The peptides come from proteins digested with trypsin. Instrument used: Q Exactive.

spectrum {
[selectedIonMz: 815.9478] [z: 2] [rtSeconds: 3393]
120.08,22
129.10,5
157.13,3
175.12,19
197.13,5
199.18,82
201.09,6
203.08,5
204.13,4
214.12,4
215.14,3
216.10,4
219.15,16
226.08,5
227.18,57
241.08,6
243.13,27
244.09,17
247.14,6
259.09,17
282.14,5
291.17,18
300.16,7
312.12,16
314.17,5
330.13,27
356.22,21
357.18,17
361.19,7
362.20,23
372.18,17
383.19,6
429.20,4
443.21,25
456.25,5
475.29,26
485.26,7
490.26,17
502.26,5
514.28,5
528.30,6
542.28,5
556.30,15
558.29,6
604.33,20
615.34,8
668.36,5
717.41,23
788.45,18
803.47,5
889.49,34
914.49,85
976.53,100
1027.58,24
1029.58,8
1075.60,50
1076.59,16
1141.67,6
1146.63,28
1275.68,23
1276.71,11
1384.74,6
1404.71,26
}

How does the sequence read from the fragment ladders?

Neutral precursor mass: 1629.881 Da, from m/z 815.9478 at charge 2+.

The y ions, taken from the C-terminus, build up from water plus a proton (19.018):
y2 204.13: +185.11 = possibly G + K (order not shown)
y3 291.17: +87.04 = S
y4 362.20: +71.03 = A
y5 475.29: +113.09 = L/I
y6 604.33: +129.04 = E
y7 717.41: +113.08 = L/I
y8 788.45: +71.04 = A
y9 889.49: +101.04 = T
y10 976.53: +87.04 = S
y11 1075.60: +99.07 = V
y12 1146.63: +71.03 = A
y13 1275.68: +129.05 = E
y14 1404.71: +129.03 = E
Subtracting the last y ion from MH+: 226.18 = a mass that would fit L/I + L/I

b series (read from the N-terminus; start 1.007, a proton):
b2 227.18: +226.17 = a mass that would fit L/I + L/I
b3 356.22: +129.04 = E
b4 485.26: +129.04 = E
b5 556.30: +71.04 = A
b(n) 914.49: +358.19 = a gap that this step does not resolve
b(n) 1027.58: +113.09 = L/I

So far the sequence reads [gap 226.17]EEAVSTALELAS[gap 185.11], with masses in place of the unread parts. L is written for L/I.

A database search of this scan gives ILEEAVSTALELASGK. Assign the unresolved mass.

The gap of 226.17 is IL, calculated 226.168.
The gap of 185.11 is GK, calculated 185.116.
Its calculated mass is 1629.883 Da, and the precursor gives 1629.881.

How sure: 99%
Peak assignments: {"y10": 976.53, "b9": 914.49, "a2": 199.18, "b2": 227.18, "y11": 1075.60, "y9": 889.49, "y12": 1146.63, "int EEA": 330.13, "int LE": 243.13, "y5": 475.29, "y14": 1404.71, "int LEEA": 443.21, "b10": 1027.58, "y13": 1275.68, "y4": 362.20, "y7": 717.41, "b3": 356.22, "y6": 604.33, "y3": 291.17, "y8": 788.45, "int EE": 259.09, "int LEE": 372.18, "int EEA-H2O": 312.12, "b5": 556.30, "int EAV": 300.16, "b4": 485.26, "a5": 528.30, "int EE-H2O": 241.08, "int EA": 201.09, "int EAV-H2O": 282.14, "int ALE": 314.17, "y1-H2O": 129.10, "int EEAV": 429.20, "int ASG": 216.10, "y2": 204.13, "int LE-CO": 215.14}